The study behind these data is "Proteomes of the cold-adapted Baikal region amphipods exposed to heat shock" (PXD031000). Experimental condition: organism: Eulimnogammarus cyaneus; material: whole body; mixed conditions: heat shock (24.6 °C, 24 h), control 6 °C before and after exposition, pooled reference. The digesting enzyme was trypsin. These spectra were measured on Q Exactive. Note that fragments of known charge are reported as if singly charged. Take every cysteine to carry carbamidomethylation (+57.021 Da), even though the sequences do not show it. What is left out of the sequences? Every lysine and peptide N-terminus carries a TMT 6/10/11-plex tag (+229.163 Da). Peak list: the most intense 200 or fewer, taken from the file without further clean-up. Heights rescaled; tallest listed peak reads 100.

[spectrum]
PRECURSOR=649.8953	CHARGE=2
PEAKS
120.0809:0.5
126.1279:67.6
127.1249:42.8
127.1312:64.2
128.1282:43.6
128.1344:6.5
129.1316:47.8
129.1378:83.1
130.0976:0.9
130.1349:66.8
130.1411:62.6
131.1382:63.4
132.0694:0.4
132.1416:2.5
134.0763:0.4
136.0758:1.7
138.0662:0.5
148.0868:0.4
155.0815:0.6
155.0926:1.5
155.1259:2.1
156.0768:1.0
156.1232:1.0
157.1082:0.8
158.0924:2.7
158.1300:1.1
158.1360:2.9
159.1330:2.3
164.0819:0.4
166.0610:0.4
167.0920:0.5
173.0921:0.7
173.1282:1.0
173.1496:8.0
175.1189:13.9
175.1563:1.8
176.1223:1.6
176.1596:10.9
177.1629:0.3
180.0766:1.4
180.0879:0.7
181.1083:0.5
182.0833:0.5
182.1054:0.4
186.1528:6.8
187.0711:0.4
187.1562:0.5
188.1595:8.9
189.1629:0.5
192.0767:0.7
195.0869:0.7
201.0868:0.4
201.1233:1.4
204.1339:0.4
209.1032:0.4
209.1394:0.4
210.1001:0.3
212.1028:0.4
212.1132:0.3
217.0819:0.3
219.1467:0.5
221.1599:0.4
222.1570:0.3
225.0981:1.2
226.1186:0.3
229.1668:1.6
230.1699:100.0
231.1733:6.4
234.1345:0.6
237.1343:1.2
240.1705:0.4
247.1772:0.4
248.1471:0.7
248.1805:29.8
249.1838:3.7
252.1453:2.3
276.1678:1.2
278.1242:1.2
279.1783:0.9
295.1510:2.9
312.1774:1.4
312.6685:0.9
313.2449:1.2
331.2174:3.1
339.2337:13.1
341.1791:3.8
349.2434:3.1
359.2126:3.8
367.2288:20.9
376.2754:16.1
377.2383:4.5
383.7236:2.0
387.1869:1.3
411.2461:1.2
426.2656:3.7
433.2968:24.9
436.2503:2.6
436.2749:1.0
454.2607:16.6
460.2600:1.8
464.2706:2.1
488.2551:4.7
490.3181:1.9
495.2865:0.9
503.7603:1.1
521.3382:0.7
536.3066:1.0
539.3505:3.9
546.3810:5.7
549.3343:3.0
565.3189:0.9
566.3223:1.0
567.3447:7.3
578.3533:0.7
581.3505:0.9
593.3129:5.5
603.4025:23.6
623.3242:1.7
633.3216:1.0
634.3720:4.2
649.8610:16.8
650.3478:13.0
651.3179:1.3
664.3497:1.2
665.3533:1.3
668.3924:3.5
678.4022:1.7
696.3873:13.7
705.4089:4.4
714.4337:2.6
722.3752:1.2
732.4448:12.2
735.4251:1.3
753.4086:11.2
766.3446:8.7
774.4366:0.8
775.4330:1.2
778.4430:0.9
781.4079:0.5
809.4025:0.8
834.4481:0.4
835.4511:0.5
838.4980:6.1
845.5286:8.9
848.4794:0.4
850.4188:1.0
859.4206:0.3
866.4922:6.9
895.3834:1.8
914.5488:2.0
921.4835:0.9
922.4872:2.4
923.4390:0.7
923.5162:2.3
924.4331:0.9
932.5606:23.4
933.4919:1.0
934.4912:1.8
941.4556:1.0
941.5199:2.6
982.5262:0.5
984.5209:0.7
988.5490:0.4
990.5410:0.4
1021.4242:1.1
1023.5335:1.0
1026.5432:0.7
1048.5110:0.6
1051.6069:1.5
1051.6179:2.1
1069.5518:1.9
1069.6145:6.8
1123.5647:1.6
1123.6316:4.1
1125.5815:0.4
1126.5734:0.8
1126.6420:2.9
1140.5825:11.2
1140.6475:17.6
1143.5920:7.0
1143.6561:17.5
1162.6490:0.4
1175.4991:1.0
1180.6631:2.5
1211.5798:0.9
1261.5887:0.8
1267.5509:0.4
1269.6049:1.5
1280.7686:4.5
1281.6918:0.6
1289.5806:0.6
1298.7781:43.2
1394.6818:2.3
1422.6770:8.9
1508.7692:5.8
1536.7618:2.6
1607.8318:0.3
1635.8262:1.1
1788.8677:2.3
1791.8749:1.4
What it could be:
1. HSLEGIGK: 99%
Formula: C52[13C]8H101N13[15N]2O16 | Calculated mass: 1297.7760 Da | Share of listed intensity explained: 71% | Bond coverage: 7 of 7 | Observed mass: 1297.776 Da | Stretches of unproven order: none
Fragment assignments: tag reporter 126.1279 | tag reporter 127.1249 | tag reporter 127.1312 | tag reporter 128.1282 | tag reporter 128.1344 | tag reporter 129.1316 | tag reporter 129.1378 | tag reporter 130.1349 | tag reporter 130.1411 | tag reporter 131.1382 | tag reporter 13C 132.1416 | intact tag 230.1699 | intact tag 13C 231.1733 | a(1) 339.2337 | b(1) 367.2288 | y(1) 376.2754 | internal-SLEG 387.1869 | a(2) 426.2656 | y(2) 433.2968 | b(2)-H2O 436.2503 | b(2) 454.2607 | a(3) 539.3505 | y(3) 546.3810 | b(3)-H2O 549.3343 | b(3) 567.3447 | y(4) 603.4025 | a(4) 668.3924 | b(4) 696.3873 | y(5)-H2O 714.4337 | y(5) 732.4448 | b(5) 753.4086 | a(6) 838.4980 | y(6) 845.5286 | b(6)-H2O 848.4794 | b(6) 866.4922 | y(7)-H2O 914.5488 | b(7) 923.5162 | y(7) 932.5606 | precursor 1298.7781